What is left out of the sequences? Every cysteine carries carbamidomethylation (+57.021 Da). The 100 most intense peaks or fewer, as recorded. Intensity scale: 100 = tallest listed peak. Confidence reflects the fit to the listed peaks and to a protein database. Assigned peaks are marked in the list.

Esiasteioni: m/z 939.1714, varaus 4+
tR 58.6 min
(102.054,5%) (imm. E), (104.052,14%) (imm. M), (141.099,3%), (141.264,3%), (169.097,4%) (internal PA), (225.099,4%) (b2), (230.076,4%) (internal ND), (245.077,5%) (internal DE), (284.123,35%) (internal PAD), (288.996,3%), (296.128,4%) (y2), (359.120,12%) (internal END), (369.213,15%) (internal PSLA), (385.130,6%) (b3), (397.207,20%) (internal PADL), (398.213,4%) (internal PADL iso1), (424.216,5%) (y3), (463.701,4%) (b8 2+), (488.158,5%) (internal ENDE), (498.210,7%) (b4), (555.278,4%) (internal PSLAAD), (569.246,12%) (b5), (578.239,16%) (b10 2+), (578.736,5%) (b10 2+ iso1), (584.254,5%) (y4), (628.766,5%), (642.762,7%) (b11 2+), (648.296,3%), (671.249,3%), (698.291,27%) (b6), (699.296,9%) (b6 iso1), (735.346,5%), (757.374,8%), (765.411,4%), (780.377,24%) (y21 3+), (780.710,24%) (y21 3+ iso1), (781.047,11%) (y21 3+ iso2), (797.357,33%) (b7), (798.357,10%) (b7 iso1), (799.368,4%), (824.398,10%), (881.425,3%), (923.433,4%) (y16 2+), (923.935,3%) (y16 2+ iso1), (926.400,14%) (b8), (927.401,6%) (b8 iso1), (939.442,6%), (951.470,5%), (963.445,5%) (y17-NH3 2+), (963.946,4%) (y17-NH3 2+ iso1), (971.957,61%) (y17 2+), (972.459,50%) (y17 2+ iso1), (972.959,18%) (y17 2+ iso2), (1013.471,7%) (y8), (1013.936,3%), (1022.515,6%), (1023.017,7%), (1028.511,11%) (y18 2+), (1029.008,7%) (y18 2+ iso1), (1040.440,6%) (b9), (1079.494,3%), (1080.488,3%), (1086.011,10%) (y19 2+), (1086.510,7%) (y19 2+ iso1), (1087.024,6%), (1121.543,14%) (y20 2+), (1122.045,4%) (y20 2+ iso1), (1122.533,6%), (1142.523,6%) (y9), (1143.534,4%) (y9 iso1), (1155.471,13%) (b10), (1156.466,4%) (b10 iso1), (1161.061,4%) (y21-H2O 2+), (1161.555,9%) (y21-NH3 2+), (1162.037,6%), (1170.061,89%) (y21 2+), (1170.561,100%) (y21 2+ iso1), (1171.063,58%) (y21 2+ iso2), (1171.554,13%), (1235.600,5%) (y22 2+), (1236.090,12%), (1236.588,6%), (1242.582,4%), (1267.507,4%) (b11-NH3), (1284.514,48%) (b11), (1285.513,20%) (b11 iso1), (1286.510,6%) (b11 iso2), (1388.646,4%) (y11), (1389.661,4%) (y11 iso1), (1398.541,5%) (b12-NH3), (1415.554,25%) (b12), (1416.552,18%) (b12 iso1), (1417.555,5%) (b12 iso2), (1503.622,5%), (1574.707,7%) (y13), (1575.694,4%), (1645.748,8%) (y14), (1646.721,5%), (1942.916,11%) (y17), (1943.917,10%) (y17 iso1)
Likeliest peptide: SHCIAEVENDEMPADLPSLAADFVESKDVCKNY
Confidence: 99%
Runners-up: n/a
Calculated mass: 3752.6644 Da
Intensity explained: 87%
Protein: Albumin (ALB, P02768)
Organism: Homo sapiens
Measured neutral mass: 3752.656 Da
Residues whose order the peaks leave open: S1-H2, S18-L19, A21-D22, F23-V24, S26-V29, N32-Y33

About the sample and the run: Organism: Homo sapiens. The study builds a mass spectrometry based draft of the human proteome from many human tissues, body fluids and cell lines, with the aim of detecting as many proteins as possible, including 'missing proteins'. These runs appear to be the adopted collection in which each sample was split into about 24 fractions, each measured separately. Peptides were fragmented with HCD.